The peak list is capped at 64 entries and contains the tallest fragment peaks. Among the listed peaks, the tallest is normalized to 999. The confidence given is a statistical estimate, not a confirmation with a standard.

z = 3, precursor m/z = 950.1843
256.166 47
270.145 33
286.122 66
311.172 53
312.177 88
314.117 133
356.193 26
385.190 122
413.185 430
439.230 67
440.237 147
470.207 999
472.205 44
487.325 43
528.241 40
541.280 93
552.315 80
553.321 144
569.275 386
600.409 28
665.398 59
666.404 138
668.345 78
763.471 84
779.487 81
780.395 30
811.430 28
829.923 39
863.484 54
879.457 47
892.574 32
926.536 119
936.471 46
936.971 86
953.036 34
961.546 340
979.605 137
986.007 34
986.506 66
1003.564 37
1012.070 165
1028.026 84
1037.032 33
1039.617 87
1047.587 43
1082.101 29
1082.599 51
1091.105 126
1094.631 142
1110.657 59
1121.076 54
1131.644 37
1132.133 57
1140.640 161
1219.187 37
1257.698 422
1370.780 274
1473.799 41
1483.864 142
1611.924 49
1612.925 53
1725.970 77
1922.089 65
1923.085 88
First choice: C(+39.99)GIVGVVSATPVNQLIYDSLLLLQHR
P(correct): 70%
Not ruled out: another sequence or form, 30%
Neutral mass: 2847.531 Da
Peaks accounted for:
312.177,y2
440.237,y3
553.321,y4
666.404,y5
779.487,y6
892.574,y7
979.605,y8
1094.631,y9
1257.698,y10
1370.780,y11
1483.864,y12
1611.924,y13
1725.970,y14
863.484,y14 2+
1922.089,y16
961.546,y16 2+
1012.070,y17 2+
1047.587,y18 2+
1091.105,y19 2+
1140.640,y20 2+
314.117,b3
413.185,b4
470.207,b5
569.275,b6
668.345,b7
953.036,y16-NH3 2+
1003.564,y17-NH3 2+
1082.101,y19-H2O 2+
1082.599,y19-NH3 2+
1131.644,y20-H2O 2+
1132.133,y20-NH3 2+
286.122,a3
385.190,a4
541.280,a6
256.166,int. VGV
270.145,int. ATP
311.172,int. PVN
356.193,int. NQL
439.230,int. PVNQ
552.315,int. PVNQL
665.398,int. PVNQLI
1612.925,y13 isotope
1923.085,y16 isotope

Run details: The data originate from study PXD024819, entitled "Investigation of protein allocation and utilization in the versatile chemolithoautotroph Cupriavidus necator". The biological source of the sample is Cupriavidus necator H16. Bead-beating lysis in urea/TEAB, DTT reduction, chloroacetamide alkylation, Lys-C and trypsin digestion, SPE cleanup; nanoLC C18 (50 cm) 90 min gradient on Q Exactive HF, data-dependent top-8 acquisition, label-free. The sample: strain: H16 (DSM 428); genome: GCA_000009285.2; material: whole cells; setting: chemostat steady state; medium: minimal medium, ammonium limitation (fructose carbon source); dilution rate: 0.20 per hour. The proteins had been digested by trypsin. Measured on Q Exactive HF (HCD).